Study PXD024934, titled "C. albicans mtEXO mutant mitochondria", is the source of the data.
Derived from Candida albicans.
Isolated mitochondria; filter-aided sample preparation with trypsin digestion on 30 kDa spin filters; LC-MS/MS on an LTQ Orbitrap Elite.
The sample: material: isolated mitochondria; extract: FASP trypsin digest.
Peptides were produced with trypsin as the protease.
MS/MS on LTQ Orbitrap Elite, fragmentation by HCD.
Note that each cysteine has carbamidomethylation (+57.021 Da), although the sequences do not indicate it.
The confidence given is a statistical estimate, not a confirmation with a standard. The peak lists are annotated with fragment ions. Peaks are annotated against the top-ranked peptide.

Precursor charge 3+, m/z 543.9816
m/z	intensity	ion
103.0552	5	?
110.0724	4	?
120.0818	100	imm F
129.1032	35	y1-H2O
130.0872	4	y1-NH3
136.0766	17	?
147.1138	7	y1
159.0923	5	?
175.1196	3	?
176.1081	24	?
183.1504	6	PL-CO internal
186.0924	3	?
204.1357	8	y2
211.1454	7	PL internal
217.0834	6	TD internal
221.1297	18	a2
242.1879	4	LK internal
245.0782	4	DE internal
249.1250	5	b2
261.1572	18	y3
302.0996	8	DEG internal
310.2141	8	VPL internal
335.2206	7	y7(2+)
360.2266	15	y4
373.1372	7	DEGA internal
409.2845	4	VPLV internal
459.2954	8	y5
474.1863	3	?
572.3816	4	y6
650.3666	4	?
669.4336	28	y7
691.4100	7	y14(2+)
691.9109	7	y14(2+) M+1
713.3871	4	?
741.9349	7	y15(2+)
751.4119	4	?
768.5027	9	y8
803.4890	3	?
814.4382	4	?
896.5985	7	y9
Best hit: FTDEGALKVPLVVGGK
Posterior probability: 99%
Calculated monoisotopic mass: 1628.9138 Da
Matched intensity: 81%
Backbone bonds with an ion: 11 of 15
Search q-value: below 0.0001
Species: Candida albicans
Order not shown by the fragments: D3-L7